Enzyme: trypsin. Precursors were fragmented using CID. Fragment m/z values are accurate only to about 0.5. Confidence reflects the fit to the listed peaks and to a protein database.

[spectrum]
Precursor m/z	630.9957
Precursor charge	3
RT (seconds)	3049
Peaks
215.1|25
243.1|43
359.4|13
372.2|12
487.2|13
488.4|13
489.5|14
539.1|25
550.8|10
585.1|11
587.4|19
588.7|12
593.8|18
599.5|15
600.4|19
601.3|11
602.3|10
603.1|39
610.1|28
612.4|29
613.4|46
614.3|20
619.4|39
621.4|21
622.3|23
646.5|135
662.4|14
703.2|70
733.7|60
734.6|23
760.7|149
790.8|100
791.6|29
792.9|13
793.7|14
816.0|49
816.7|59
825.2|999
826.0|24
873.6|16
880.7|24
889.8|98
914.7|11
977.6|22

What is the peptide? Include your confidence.
LEEDLSKVGEEM[+15.9949]GVVIK
Assignment confidence: near certain
Other candidates: none close

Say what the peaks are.
b2 (243.1), y10++ (539.1), y11++ (603.1), y12++ (646.5), y13++ (703.2), y14++ (760.7), y15++ (825.2), y16-H2O++ (880.7), y16++ (889.8), y9 (977.6)

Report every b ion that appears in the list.
b2.